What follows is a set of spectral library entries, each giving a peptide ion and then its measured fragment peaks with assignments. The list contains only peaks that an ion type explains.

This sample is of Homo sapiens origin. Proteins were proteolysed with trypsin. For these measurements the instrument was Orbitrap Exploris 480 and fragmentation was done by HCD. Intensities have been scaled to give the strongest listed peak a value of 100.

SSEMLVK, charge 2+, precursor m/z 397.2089
84.04	16	imm. E-H2O
84.08	22	imm. K-NH3
86.10	40	imm. L/I
102.06	54	imm. E
104.05	8	imm. M
129.10	36	y1-H2O
130.09	33	y1-NH3
147.08	100	a2
147.11	79	y1
157.06	13	b2-H2O
175.07	52	b2
189.09	11	internal-SE-CO
199.07	7	internal-SE-H2O
217.08	15	internal-SE
217.14	7	internal-ML-CO
245.13	14	internal-ML
246.18	49	y2
261.09	25	internal-EM
286.10	18	b3-H2O
304.11	9	b3
348.12	20	internal-SEM
356.16	12	internal-EML-H2O
359.27	26	y3
374.18	27	internal-EML
435.16	7	b4
461.21	13	internal-SEML
490.31	48	y4
601.34	19	y5-H2O
619.35	64	y5
688.37	9	y6-H2O
706.38	53	y6
Posterior probability: 99%

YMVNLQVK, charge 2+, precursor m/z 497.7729
104.05	14	imm. M
129.10	44	y1-H2O
130.09	11	y1-NH3
136.08	100	imm. Y
147.11	27	y1
267.12	79	a2
295.11	21	b2
455.26	9	internal-VNLQ
487.33	10	y4
601.37	21	y5
700.44	78	y6
831.48	31	y7
Posterior probability: 99%